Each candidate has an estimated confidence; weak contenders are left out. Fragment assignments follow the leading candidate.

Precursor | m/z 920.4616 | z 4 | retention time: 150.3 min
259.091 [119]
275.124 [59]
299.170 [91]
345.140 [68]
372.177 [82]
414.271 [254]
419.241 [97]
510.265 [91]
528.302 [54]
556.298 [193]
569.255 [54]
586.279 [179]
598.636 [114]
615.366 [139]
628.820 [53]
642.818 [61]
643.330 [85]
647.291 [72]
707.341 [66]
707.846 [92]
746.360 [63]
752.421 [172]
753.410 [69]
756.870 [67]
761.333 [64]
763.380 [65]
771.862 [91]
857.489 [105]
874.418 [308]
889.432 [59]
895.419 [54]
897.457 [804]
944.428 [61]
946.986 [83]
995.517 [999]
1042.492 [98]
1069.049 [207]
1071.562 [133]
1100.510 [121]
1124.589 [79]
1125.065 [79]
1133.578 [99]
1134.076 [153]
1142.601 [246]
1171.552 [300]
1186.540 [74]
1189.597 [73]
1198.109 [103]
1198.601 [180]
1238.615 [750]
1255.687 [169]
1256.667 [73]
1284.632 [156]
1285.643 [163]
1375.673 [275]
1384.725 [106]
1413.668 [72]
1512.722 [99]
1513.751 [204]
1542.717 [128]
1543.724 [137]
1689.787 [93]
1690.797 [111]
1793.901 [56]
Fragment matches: 259.091 [int(EE)], 275.124 [int(HH)], 299.170 [b3], 345.140 [int(QES)], 372.177 [int(IEE)], 419.241 [int(PALH)], 510.265 [y4], 556.298 [int(PALHH)], 586.279 [b10++], 598.636 [y15+++], 642.818 [b11++], 707.341 [b12++], 707.846 [b12++ 13C], 746.360 [b6], 756.870 [y12++], 771.862 [b13++], 874.418 [b7], 895.419 [y7], 897.457 [y15++], 946.986 [y16++], 995.517 [y17++], 1042.492 [y8], 1069.049 [y18++], 1100.510 [b9], 1125.065 [y19-NH3++], 1133.578 [y19++], 1134.076 [y19++ 13C], 1171.552 [b10], 1238.615 [y10], 1284.632 [b11], 1285.643 [b11 13C], 1375.673 [y11], 1413.668 [b12], 1512.722 [y12], 1542.717 [b13], 1543.724 [b13 13C], 1689.787 [b14], 1690.797 [b14 13C], 1793.901 [y15]
Sequence: LNAYFHQPEAIEEFPVPALHHPVFQQESFTR
Chance of being right: 99%
Mods: none; Formula: C172H244N44O47; Calculated mass: 3677.8056 Da; Intensity explained: 71%; Backbone bonds with an ion: 17 of 30; Source protein: Methylated-DNA--protein-cysteine methyltransferase (MGMT, P16455); Organism: Homo sapiens; Measured neutral mass: 3677.817 Da; Residues the ladder does not order: L1-A3, Y4-H6, P8-E9, P17-L19, P22-V23, Q25-E27, S28-R31

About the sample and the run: Sample species: Homo sapiens. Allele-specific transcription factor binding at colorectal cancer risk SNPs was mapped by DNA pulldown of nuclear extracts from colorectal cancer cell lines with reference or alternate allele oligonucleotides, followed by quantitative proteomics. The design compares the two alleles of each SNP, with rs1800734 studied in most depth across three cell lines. For these spectra the fragmentation method was HCD.